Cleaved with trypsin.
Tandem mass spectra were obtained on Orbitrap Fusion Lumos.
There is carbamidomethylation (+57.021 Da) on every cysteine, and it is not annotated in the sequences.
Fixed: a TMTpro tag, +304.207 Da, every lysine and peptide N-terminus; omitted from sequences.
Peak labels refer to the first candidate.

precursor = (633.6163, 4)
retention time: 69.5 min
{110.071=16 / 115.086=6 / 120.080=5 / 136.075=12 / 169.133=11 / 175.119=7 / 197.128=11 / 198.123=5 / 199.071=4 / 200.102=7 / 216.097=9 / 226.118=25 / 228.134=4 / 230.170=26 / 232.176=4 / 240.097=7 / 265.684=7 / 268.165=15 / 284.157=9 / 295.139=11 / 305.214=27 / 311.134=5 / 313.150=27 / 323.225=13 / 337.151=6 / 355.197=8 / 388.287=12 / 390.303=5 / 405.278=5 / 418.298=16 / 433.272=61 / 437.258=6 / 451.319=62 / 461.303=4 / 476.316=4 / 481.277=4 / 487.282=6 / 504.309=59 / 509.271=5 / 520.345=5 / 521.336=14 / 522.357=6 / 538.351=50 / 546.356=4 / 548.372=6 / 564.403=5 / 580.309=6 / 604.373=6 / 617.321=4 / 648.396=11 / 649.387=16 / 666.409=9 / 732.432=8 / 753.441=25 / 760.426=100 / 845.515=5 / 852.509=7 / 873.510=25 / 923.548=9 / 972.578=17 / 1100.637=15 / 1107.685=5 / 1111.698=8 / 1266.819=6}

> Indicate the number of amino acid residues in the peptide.
It has 18 residues.

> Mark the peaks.
451.319 y1 +K, 538.351 y2 +S, 666.409 y3 +Q, 753.441 y4 +S, 852.509 y5 +V, 923.548 y6 +A, 433.272 b1 +Q, 504.309 b2 +A, 760.426 b4 +QQ, 873.510 b5 +I, 972.578 b6 +V, 1100.637 b7 +Q, 520.345 y2-H2O, 648.396 y3-H2O, 649.387 y3-NH3, 487.282 b2-NH3, 405.278 a1, 476.316 a2, 604.373 a3, 732.432 a4, 845.515 a5, 169.133 int(PV-CO), 197.128 int(PV), 198.123 int(QP-CO), 200.102 int(AQ), 216.097 int(QS), 226.118 int(QP), 228.134 int(VQ), 268.165 int(PVA), 295.139 int(PQS-H2O), 313.150 int(PQS), 355.197 int(SPVA), 509.271 int(PQSPV), 580.309 int(PQSPVA), 305.214 cleaved tag

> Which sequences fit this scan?
QAQQIVQPQSPVAVSQSK - near certain, 99%

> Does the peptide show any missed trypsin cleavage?
No missed cleavages.